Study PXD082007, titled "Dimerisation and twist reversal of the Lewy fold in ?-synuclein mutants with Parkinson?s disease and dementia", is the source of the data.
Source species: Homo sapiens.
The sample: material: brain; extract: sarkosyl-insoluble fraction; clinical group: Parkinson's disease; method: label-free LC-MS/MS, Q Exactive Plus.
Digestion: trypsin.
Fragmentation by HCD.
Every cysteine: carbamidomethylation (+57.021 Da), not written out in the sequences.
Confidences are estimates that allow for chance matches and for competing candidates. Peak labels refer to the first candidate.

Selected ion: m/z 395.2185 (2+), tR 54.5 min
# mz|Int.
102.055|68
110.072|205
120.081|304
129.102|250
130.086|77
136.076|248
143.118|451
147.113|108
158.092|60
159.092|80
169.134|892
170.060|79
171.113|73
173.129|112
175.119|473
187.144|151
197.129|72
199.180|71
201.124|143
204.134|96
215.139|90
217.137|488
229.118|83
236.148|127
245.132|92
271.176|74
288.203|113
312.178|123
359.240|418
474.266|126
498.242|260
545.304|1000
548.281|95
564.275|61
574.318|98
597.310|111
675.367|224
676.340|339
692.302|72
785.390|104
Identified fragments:
* 175.12 = y_1
* 288.20 = y_2
* 359.24 = y_3
* 474.27 = y_4
* 545.30 = y_5
* 676.34 = y_6
* 245.13 = b_2
* 158.09 = y_1-NH3
* 271.18 = y_2-NH3
* 597.31 = b_6-H2O
* 217.14 = a_2
Candidates, best first: {"LMADALR": "almost certain"}
Mass error: +1.2 ppm | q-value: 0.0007 | Neutral mass: 788.422 Da | Stretches of unproven order: none